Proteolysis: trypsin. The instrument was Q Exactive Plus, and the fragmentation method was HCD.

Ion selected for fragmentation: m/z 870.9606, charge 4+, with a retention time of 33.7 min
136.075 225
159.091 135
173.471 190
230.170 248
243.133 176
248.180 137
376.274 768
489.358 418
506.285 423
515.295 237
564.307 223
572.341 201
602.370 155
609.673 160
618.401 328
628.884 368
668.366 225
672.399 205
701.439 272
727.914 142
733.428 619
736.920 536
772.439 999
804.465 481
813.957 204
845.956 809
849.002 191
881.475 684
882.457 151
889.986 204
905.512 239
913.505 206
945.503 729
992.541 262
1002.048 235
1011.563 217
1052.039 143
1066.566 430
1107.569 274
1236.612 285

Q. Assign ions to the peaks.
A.
* 376.274 = y1+ +K(+229.16)
* 489.358 = y2+ +L
* 618.401 = y3+ +E
* 733.428 = y4+ +D
* 804.465 = y5+ +A
* 905.512 = y6+ +T
* 992.541 = y7+ +S
* 1107.569 = y8+ +D
* 1236.612 = y9+ +E
* 572.341 = b6++
* 628.884 = b7++ +L
* 672.399 = b8++ +S
* 736.920 = b9++ +E
* 772.439 = b10++ +A
* 845.956 = b11++ +M(+15.99)
* 881.475 = b12++ +A
* 945.503 = b13++ +Q
* 1002.048 = b14++ +L
* 1066.566 = b15++ +E
* 727.914 = b9-H2O++
* 243.133 = internal-IE
* 230.170 = intact tag

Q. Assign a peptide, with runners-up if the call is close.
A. (+229.16)-DK(+229.16)IEQALSEAM(+15.99)AQLEIEDSTADELK(+229.16)
ID confidence: 99%
Other contenders: none found

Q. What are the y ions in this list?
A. y1, y2, y3, y4, y5, y6, y7, y8 and y9.